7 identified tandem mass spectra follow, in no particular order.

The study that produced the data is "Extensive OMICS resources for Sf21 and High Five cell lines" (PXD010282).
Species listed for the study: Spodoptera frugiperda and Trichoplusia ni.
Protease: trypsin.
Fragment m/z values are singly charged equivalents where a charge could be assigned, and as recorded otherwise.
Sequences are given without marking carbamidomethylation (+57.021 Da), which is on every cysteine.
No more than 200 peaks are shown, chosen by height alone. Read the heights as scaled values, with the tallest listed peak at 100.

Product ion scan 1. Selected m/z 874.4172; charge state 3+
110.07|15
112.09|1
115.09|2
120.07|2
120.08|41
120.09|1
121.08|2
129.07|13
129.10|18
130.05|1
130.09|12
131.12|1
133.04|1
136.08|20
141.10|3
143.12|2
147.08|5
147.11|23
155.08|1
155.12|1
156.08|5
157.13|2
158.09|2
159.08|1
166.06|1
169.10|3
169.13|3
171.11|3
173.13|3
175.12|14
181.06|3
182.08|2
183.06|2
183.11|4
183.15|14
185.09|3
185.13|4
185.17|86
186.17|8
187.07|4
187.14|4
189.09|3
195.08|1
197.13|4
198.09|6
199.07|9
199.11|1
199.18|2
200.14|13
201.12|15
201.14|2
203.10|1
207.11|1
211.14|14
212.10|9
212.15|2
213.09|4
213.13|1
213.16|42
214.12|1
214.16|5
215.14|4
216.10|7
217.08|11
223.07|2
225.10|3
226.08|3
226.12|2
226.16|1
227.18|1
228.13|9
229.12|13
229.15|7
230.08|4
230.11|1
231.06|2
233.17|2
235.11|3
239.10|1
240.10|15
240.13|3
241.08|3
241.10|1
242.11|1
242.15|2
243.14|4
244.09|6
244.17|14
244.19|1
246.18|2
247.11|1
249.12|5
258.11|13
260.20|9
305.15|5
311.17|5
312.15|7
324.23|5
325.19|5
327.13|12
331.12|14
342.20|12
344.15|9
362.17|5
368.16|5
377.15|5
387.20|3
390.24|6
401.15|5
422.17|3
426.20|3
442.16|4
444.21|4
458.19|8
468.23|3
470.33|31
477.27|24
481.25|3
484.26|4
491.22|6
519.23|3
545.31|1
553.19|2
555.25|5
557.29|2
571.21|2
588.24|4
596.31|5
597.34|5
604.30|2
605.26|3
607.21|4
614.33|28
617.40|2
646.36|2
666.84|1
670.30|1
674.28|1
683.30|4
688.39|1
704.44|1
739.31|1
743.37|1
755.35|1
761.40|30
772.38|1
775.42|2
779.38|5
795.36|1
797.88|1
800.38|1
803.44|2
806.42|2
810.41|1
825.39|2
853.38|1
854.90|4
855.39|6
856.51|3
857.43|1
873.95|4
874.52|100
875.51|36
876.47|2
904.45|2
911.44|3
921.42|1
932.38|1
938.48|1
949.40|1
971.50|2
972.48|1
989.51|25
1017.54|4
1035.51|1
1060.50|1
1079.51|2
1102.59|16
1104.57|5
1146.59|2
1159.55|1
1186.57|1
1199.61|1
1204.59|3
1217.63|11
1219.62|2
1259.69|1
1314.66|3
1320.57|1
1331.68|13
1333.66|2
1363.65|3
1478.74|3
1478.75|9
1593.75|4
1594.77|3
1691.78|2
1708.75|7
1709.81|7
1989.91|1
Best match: IVEQSENIDDFNDLDIFHSGSVK, 99%
Peaks accounted for:
- 110.07: imm(H)
- 120.08: imm(F)
- 121.08: imm(F)+i
- 129.10: y1-H2O
- 130.09: y1-NH3
- 147.11: y1
- 185.17: a2
- 186.17: a2+i
- 189.09: internal-SE-CO
- 198.09: internal-QS-H2O
- 199.07: internal-SE-H2O
- 200.14: internal-NI-CO
- 201.12: internal-VE-CO
- 201.14: internal-NI-CO+i
- 213.16: b2
- 214.16: b2+i
- 216.10: internal-QS
- 217.08: internal-SE
- 225.10: internal-HS
- 226.08: internal-EN-H2O
- 228.13: internal-NI
- 229.12: internal-VE
- 229.15: y2-NH3
- 230.08: internal-ND
- 230.11: internal-EQ-CO
- 231.06: internal-DD
- 240.10: internal-EQ-H2O
- 241.10: internal-EQ-H2O+i
- 244.09: internal-EN
- 246.18: y2
- 258.11: internal-EQ
- 331.12: internal-SEN
- 342.20: b3
- 344.15: internal-IDD
- 377.15: internal-DFN
- 390.24: y4
- 444.21: internal-VEQS
- 458.19: internal-NIDD
- 477.27: y5
- 491.22: internal-IDDF
- 557.29: b5
- 596.31: y6-H2O
- 614.33: y6
- 761.40: y7
- 772.38: a7
- 800.38: b7
- 854.90: y15(2+)
- 855.39: y15(2+)+i
- 911.44: y16(2+)
- 971.50: y9-H2O
- 972.48: y9-NH3
- 989.51: y9
- 1102.59: y10
- 1199.61: y11-H2O
- 1217.63: y11
- 1331.68: y12
- 1478.75: y13
- 1593.75: y14
- 1691.78: y15-NH3
- 1989.91: b17-H2O

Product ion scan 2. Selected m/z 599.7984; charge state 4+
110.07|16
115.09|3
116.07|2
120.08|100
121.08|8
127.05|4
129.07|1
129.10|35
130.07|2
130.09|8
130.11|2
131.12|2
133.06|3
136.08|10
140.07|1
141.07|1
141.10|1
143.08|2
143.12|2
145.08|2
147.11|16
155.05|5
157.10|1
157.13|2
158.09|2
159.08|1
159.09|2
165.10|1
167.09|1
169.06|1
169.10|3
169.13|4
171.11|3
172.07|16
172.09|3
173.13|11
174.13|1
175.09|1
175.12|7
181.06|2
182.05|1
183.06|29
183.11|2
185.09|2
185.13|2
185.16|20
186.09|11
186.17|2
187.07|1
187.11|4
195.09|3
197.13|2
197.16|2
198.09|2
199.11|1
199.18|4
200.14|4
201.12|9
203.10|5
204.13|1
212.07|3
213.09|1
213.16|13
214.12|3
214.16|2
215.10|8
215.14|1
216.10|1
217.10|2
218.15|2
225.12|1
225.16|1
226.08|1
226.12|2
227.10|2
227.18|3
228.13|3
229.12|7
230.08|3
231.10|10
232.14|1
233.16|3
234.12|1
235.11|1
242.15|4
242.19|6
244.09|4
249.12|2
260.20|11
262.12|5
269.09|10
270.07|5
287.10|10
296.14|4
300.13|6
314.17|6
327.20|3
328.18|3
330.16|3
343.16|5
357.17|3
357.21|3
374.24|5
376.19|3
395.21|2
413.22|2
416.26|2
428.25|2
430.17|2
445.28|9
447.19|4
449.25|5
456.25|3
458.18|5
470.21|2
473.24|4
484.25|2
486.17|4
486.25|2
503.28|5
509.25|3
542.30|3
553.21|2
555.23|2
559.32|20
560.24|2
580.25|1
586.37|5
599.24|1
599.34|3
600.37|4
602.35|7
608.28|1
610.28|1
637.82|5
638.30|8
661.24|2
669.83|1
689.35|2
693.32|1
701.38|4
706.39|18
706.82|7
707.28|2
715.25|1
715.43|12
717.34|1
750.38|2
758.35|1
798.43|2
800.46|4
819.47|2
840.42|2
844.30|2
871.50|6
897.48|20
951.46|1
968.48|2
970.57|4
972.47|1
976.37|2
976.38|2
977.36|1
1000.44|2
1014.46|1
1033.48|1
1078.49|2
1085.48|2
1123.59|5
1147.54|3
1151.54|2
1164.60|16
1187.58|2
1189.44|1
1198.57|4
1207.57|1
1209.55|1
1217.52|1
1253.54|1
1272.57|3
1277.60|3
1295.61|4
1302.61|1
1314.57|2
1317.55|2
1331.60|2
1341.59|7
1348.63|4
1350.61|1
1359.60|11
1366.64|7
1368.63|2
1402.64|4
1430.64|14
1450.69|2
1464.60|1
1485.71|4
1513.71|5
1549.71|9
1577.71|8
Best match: LKGEM[Oxidation]M[Oxidation]DLQHGSAFLFNANIK, 99%
Peaks accounted for:
- 110.07: imm(H)
- 120.08: imm(F)
- 121.08: imm(F)+i
- 129.10: y1-H2O
- 130.09: y1-NH3
- 130.11: y1-H2O+i
- 141.10: b3-H2O(2+)
- 147.11: y1
- 198.09: internal-GSA-H2O
- 216.10: internal-GSA
- 225.16: b2-NH3
- 242.19: b2
- 260.20: y2
- 300.13: internal-NAN
- 357.21: y3-NH3
- 374.24: y3
- 413.22: internal-NANI
- 428.25: b4
- 445.28: y4
- 447.19: internal-FNAN
- 542.30: y5-NH3
- 559.32: y5
- 608.28: b10(2+)
- 706.39: y6
- 706.82: b13-H2O(2+)
- 819.47: y7
- 1078.49: b9
- 1164.60: y11-NH3
- 1272.57: b11
- 1295.61: b12-CH4SO
- 1331.60: a12
- 1341.59: b12-H2O
- 1359.60: b12
- 1366.64: b13-CH4SO
- 1402.64: a13
- 1430.64: b13
- 1513.71: b14-CH4SO
- 1549.71: a14
- 1577.71: b14

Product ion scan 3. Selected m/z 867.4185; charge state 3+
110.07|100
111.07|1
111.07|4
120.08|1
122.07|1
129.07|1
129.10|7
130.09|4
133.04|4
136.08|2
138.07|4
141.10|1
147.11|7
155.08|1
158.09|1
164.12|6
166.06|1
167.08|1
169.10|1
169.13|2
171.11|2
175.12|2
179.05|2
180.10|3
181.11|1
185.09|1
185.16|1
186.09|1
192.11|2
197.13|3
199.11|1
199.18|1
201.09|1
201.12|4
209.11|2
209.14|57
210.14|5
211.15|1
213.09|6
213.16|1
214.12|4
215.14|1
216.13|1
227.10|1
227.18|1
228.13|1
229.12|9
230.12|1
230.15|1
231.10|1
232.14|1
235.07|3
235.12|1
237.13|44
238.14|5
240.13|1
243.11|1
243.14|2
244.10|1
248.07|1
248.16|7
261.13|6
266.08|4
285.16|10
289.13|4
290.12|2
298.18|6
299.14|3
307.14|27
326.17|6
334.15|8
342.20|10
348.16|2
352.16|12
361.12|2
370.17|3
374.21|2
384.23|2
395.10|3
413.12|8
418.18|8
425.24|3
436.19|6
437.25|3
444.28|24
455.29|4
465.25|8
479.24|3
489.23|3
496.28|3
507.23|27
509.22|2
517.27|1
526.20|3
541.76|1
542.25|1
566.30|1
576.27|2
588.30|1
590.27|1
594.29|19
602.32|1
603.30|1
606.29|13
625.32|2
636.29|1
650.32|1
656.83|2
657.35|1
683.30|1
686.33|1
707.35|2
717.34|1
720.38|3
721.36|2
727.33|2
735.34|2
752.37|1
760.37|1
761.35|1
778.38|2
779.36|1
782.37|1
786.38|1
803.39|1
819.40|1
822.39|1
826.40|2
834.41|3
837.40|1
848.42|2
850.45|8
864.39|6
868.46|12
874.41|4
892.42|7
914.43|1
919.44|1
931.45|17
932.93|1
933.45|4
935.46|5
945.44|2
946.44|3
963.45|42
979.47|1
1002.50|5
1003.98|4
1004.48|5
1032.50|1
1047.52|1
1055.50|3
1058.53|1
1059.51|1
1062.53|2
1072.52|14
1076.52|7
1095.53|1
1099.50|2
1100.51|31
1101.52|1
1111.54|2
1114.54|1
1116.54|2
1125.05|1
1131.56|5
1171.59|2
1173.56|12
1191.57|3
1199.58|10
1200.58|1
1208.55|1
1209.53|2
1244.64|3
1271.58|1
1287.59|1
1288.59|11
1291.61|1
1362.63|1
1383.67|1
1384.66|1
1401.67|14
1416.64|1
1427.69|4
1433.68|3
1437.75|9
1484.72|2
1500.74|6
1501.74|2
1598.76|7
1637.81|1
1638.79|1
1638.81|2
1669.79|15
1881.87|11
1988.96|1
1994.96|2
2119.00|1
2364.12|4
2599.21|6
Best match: HVDIEPSNAHVLDGNAPDLVAECK, 99%
Peaks accounted for:
- 110.07: imm(H)
- 111.07: imm(H)+i
- 129.10: y1-H2O
- 130.09: y1-NH3
- 133.04: imm(C(cam))
- 141.10: internal-AP-CO
- 147.11: y1
- 158.09: internal-NA-CO
- 167.08: internal-PS-H2O
- 169.10: internal-AP
- 171.11: internal-VA
- 185.09: internal-PS
- 185.16: internal-VL-CO
- 186.09: internal-NA
- 199.11: internal-EP-CO
- 201.09: internal-AE
- 201.12: internal-DI-CO
- 209.14: a2
- 210.14: a2+i
- 211.15: a2+2i
- 213.09: internal-PD
- 213.16: internal-VL
- 215.14: internal-IE-CO
- 227.10: internal-EP
- 229.12: internal-DI
- 237.13: b2
- 238.14: b2+i
- 243.11: internal-GNA
- 243.14: internal-IE
- 289.13: y2-H2O
- 290.12: y2-NH3
- 299.14: internal-PSN
- 307.14: y2
- 326.17: internal-PDL
- 334.15: b3-H2O
- 352.16: b3
- 361.12: internal-AEC
- 370.17: internal-PSNA
- 418.18: y3-H2O
- 425.24: internal-PDLV
- 436.19: y3
- 437.25: a4
- 465.25: b4
- 496.28: internal-PDLVA
- 507.23: y4
- 541.76: b10-H2O(2+)
- 542.25: b10-NH3(2+)
- 594.29: b5
- 606.29: y5
- 625.32: internal-PDLVAE
- 636.29: y12-NH3(2+)
- 656.83: b12(2+)
- 760.37: b7-H2O
- 778.38: b7
- 819.40: y15(2+)
- 834.41: y7
- 874.41: b8-H2O
- 892.42: b8
- 914.43: y8-NH3
- 931.45: y8
- 932.93: b18-NH3(2+)
- 935.46: a9
- 945.44: b9-H2O
- 963.45: b9
- 1002.50: y9
- 1003.98: y19(2+)
- 1004.48: y19(2+)+i
- 1047.52: b20(2+)
- 1059.51: y20-H2O(2+)
- 1072.52: a10
- 1099.50: y10-NH3
- 1100.51: b10
- 1101.52: b10+i
- 1116.54: y10
- 1125.05: y21(2+)
- 1171.59: a11
- 1173.56: y11
- 1199.58: b11
- 1200.58: b11+i
- 1288.59: y12
- 1401.67: y13
- 1427.69: b13
- 1484.72: b14
- 1500.74: y14
- 1501.74: y14+i
- 1598.76: b15
- 1637.81: y15
- 1638.81: y15+i
- 1669.79: b16
- 1881.87: b18
- 1988.96: y19-H2O
- 1994.96: b19
- 2364.12: y22

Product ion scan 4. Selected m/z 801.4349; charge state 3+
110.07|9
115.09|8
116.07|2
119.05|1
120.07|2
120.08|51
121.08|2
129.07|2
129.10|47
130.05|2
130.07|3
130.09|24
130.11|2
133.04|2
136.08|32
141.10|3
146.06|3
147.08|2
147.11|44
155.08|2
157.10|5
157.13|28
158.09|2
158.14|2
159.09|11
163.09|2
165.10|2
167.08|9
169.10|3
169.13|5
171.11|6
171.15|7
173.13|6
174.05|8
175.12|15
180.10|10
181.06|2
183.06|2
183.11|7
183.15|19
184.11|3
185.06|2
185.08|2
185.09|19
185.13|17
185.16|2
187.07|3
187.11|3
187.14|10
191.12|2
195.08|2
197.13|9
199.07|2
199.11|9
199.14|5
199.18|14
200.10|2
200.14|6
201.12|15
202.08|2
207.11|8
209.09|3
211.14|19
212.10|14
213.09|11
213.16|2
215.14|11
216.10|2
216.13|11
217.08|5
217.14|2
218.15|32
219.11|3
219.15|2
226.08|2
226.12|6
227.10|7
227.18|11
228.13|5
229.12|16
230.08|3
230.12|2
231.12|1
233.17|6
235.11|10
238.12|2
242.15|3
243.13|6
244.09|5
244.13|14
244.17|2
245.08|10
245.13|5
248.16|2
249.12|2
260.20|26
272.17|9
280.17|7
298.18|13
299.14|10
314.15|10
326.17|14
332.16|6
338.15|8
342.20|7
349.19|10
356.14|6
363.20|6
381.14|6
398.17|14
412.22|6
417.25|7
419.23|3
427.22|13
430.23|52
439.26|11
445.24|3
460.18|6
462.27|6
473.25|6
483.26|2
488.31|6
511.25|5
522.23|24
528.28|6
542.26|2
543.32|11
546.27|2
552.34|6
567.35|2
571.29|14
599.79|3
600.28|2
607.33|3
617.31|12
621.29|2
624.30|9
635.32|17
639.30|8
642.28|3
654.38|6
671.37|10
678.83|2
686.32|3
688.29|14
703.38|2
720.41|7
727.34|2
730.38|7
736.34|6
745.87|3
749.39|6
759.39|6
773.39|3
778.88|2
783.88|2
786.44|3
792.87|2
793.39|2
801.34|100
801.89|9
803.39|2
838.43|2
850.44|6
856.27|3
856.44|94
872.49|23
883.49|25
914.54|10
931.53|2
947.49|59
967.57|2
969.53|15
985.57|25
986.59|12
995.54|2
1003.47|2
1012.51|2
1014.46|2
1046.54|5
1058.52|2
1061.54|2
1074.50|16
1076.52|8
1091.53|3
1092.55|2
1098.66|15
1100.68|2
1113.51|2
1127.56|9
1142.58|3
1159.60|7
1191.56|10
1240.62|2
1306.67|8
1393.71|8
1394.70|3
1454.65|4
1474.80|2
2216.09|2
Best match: ALFSKPDLLLLDEPTNM[Oxidation]LDIK, 99%
Peaks accounted for:
- 120.08: imm(F)
- 121.08: imm(F)+i
- 129.10: y1-H2O
- 130.09: y1-NH3
- 147.11: y1
- 157.13: a2
- 158.14: a2+i
- 185.13: b2
- 260.20: y2
- 326.17: internal-PDL
- 342.20: internal-DLL
- 363.20: internal-FSK
- 419.23: b4
- 439.26: internal-PDLL
- 460.18: internal-PTNM[Oxidation]
- 488.31: y4
- 552.34: internal-PDLLL
- 749.39: y6
- 786.44: y7-CH4SO
- 850.44: y7
- 872.49: b8
- 883.49: y8-CH4SO
- 947.49: y8
- 967.57: b9-H2O
- 985.57: b9
- 1058.52: y9-H2O
- 1076.52: y9
- 1098.66: b10
- 1127.56: y10-CH4SO
- 1191.56: y10

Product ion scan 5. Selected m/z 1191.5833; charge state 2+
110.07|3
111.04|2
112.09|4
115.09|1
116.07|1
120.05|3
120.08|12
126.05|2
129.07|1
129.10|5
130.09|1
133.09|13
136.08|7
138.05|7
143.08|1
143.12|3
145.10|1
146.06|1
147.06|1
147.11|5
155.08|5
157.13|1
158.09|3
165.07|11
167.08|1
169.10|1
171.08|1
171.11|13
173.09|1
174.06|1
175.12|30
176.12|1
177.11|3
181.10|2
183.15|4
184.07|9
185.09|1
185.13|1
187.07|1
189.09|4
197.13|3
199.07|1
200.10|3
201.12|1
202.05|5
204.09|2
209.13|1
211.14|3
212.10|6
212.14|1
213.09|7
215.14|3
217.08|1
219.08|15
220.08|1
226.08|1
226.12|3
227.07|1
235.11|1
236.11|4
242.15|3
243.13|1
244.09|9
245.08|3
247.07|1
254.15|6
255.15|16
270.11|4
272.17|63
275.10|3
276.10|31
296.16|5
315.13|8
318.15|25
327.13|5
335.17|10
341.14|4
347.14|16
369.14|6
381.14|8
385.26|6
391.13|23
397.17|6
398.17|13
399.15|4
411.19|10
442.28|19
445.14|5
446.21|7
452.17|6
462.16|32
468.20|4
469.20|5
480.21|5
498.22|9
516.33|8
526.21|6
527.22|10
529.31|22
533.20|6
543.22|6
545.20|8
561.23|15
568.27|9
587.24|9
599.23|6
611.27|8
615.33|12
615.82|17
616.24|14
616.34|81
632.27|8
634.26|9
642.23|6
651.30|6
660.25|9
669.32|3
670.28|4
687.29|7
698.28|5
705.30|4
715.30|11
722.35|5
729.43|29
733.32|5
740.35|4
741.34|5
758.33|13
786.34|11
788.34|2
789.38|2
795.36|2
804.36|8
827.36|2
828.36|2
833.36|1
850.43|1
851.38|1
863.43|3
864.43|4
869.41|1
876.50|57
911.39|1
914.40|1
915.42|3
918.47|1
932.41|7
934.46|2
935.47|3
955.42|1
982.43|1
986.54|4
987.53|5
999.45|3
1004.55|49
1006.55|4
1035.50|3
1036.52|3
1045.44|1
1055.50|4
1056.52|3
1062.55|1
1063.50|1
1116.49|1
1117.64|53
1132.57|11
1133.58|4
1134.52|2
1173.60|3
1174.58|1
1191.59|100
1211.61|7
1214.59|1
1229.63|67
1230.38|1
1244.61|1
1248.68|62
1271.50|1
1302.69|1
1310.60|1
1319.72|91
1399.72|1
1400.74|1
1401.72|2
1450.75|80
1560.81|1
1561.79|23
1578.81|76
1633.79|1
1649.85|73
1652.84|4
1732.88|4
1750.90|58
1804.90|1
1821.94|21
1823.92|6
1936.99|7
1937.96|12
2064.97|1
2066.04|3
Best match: VAM[Oxidation]QDATAQMAMLQFISSGLPR, 99%
Peaks accounted for:
- 112.09: imm(R-NH3)
- 120.08: imm(F)
- 143.12: a2
- 145.10: internal-AT-CO
- 155.08: internal-AT-H2O
- 158.09: y1-NH3
- 171.11: b2
- 173.09: internal-AT
- 175.12: y1
- 176.12: y1+i
- 183.15: internal-LP-CO
- 187.07: internal-DA
- 200.10: internal-AQ
- 201.12: internal-IS
- 211.14: internal-LP
- 219.08: internal-AM[Oxidation]
- 220.08: internal-AM[Oxidation]+i
- 242.15: internal-LQ
- 244.09: internal-QD
- 254.15: b3-CH4SO
- 255.15: y2-NH3
- 272.17: y2
- 276.10: internal-M[Oxidation]Q
- 315.13: internal-QDA
- 318.15: b3
- 347.14: internal-AM[Oxidation]Q
- 385.26: y3
- 391.13: internal-M[Oxidation]QD
- 442.28: y4
- 446.21: b4
- 462.16: internal-AM[Oxidation]QD
- 529.31: y5
- 543.22: b5-H2O
- 561.23: b5
- 568.27: b6-CH4SO
- 616.34: y6
- 632.27: b6
- 669.32: b7-CH4SO
- 715.30: b7-H2O
- 729.43: y7
- 733.32: b7
- 740.35: b8-CH4SO
- 786.34: b8-H2O
- 804.36: b8
- 876.50: y8
- 914.40: b9-H2O
- 932.41: b9
- 986.54: y9-H2O
- 987.53: y9-NH3
- 1004.55: y9
- 1045.44: b10-H2O
- 1116.49: b11-H2O
- 1117.64: y10
- 1191.59: prec(2+)
- 1248.68: y11
- 1302.69: y12-NH3
- 1319.72: y12
- 1450.75: y13
- 1560.81: y14-H2O
- 1561.79: y14-NH3
- 1578.81: y14
- 1649.85: y15
- 1732.88: y16-H2O
- 1750.90: y16
- 1804.90: y17-NH3
- 1821.94: y17

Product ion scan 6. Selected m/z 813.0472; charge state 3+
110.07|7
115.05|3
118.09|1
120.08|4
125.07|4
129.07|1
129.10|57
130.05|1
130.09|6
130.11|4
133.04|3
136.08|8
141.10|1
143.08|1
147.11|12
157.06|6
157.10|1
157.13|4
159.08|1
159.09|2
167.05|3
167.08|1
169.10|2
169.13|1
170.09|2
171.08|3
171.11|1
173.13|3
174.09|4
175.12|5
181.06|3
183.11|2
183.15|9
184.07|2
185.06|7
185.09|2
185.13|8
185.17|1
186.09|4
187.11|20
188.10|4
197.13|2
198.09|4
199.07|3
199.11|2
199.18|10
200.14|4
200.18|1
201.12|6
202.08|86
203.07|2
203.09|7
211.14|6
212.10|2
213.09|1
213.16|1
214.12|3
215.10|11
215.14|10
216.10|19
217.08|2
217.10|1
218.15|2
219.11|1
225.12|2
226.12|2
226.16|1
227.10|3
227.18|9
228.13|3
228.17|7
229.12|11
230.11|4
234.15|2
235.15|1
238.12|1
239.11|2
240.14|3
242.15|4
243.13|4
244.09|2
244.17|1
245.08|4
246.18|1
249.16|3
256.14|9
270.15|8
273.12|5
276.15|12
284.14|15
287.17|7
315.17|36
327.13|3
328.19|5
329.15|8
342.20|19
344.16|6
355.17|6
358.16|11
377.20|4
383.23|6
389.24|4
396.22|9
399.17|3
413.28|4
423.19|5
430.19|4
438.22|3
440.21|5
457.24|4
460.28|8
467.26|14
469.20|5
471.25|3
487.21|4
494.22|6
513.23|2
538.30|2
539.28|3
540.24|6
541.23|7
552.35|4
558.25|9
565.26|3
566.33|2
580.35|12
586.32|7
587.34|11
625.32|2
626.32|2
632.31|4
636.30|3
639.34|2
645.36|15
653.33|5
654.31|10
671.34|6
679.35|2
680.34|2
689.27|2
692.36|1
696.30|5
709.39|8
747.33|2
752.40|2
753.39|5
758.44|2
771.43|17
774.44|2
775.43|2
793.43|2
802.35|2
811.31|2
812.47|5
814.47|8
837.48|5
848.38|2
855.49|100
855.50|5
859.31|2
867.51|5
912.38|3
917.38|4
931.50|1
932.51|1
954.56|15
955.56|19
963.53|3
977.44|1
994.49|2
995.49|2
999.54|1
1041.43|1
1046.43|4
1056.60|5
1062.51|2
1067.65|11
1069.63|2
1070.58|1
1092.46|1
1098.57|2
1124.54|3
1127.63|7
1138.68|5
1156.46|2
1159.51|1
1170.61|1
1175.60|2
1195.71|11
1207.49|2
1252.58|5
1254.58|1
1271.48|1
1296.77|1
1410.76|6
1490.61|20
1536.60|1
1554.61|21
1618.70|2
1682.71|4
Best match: SNIILDVKPWDDETDMAAM[Oxidation]EK, 90%
Peaks accounted for:
- 129.10: y1-H2O
- 130.09: y1-NH3
- 130.11: y1-H2O+i
- 147.11: y1
- 159.09: imm(W)
- 174.09: a2
- 184.07: b2-H2O
- 185.06: b2-NH3
- 202.08: b2
- 203.09: b2+i
- 276.15: y2
- 287.17: a3
- 315.17: b3
- 328.19: internal-LDV
- 342.20: internal-ILD
- 399.17: internal-PWD
- 423.19: y3
- 494.22: y4
- 565.26: y5
- 632.31: y6-CH4SO
- 639.34: b6-NH3
- 696.30: y6
- 848.38: y8-CH4SO
- 912.38: y8
- 1041.43: y9
- 1092.46: y10-CH4SO
- 1156.46: y10
- 1271.48: y11
- 1490.61: y13-CH4SO
- 1536.60: y13-H2O
- 1554.61: y13
- 1618.70: y14-CH4SO
- 1682.71: y14

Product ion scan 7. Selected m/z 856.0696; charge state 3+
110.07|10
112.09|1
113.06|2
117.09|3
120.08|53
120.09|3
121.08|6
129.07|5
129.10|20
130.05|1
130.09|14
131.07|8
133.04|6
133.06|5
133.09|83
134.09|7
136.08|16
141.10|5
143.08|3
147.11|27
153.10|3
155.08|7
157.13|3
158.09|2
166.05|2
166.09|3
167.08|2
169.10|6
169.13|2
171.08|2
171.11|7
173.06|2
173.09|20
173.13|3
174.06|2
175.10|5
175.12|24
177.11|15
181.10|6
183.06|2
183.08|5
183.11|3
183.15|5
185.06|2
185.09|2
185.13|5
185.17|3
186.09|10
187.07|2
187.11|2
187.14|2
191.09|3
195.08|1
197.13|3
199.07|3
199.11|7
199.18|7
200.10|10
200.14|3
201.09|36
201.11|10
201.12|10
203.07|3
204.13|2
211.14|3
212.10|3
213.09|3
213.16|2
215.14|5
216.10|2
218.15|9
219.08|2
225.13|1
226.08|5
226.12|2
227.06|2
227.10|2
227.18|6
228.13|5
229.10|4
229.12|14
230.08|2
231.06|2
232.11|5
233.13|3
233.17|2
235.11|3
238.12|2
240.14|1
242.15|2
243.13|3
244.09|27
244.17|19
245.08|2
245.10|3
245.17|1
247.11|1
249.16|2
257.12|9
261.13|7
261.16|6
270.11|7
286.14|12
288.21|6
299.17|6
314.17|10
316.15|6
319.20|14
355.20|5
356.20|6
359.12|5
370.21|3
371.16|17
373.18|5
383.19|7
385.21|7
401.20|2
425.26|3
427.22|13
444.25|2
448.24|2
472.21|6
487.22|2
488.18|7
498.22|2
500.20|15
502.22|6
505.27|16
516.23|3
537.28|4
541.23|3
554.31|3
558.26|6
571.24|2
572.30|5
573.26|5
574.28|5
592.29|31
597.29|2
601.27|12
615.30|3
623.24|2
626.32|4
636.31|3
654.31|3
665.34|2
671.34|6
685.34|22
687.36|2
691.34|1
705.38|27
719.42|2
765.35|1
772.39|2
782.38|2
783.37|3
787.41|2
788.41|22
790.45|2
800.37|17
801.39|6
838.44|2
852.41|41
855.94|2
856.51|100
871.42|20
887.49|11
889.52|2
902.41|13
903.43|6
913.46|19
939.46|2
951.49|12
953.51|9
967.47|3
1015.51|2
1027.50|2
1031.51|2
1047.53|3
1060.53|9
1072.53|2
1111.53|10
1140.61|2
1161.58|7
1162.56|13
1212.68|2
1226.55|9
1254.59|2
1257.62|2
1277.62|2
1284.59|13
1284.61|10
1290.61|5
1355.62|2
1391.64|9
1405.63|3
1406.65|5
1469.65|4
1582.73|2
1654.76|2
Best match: AEISDVANAILDGADCVM[Oxidation]LSGETAK, 99%
Peaks accounted for:
- 129.10: y1-H2O
- 130.09: y1-NH3
- 133.04: imm(C(cam))
- 147.11: y1
- 173.09: a2
- 183.08: b2-H2O
- 200.14: y2-H2O
- 201.09: b2
- 201.12: y2-NH3
- 218.15: y2
- 244.09: internal-DGA
- 245.10: internal-DGA+i
- 286.14: internal-DVA
- 299.17: internal-NAI
- 314.17: b3
- 316.15: internal-ISD
- 319.20: y3
- 356.20: internal-VANA
- 359.12: internal-DGAD
- 370.21: internal-ANAI
- 383.19: b4-H2O
- 401.20: b4
- 448.24: y4
- 498.22: b5-H2O
- 505.27: y5
- 516.23: b5
- 574.28: y6-H2O
- 592.29: y6
- 597.29: b6-H2O
- 615.30: b6
- 687.36: y7-H2O
- 705.38: y7
- 772.39: a8
- 782.38: b8-H2O
- 783.37: b8-NH3
- 788.41: y8-CH4SO
- 800.37: b8
- 852.41: y8
- 871.42: b9
- 887.49: y9-CH4SO
- 951.49: y9
- 967.47: b10-NH3
- 1111.53: y10
- 1226.55: y11
- 1290.61: y13-CH4SO
- 1405.63: y14-CH4SO
- 1469.65: y14
- 1582.73: y15